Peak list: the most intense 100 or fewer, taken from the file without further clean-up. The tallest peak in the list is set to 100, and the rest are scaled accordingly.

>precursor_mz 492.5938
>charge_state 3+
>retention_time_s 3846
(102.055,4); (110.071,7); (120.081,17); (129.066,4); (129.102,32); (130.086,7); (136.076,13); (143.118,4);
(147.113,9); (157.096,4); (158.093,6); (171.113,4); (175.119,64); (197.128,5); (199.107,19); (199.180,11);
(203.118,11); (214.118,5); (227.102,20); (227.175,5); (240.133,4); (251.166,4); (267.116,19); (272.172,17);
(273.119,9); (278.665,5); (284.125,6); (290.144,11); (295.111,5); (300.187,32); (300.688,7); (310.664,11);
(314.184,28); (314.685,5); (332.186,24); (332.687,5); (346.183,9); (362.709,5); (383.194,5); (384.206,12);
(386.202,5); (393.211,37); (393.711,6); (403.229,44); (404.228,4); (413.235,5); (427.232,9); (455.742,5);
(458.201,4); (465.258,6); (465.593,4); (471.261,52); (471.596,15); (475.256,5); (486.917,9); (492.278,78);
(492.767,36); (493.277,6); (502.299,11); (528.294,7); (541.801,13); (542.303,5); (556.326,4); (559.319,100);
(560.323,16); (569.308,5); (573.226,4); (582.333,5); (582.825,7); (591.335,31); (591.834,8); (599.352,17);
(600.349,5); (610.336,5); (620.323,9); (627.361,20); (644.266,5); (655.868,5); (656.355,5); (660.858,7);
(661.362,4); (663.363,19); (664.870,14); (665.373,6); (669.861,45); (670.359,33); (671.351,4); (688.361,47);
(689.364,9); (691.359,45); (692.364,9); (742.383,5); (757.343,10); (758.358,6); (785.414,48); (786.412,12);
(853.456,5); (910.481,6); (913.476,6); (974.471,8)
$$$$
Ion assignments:
y1 +R 175.119
y2 +D 290.144
y3 +I 403.229
y4 +V 502.299
y5 +G 559.319
y6 +E 688.361
y7 +P 785.414
y7 2+ 393.211
y9 +GA 913.476
b5 620.323
b5 2+ 310.664
b6 +A 691.359
b6 2+ 346.183
b9 +PEG 974.471
y1-NH3 158.093
y2-NH3 273.119
y3-NH3 386.202
y7-H2O 2+ 384.206
a6 663.363
precursor-NH3 3+ 486.917
GA internal 129.066
GV-CO internal 129.102
GV internal 157.096
PE-CO internal 199.107
PE internal 227.102
PEG internal 284.125
K(cam)GA internal 314.184
PEGV internal 383.194
immonium E 102.055
immonium F 120.081
y7 2+ iso1 393.711
y5 iso1 560.323
y6 iso1 689.364
b6 iso1 692.364
y7 iso1 786.412
Proposed peptide: MFVK(cam)GAPEGVIDR
Estimated confidence: 50%
Other candidates: (cam)-MFVKGAPEGVIDR [10%]; M(cam)FVKGAPEGVIDR [10%]
The site of the modification is ambiguous.

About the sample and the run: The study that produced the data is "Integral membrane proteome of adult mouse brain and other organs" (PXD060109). The sample under study is from Mus musculus. The sample: genotype: wild type; material: skeletal muscle; extract: integral membrane fraction (carbonate-extracted); time: adult. Protein digestion was performed with trypsin.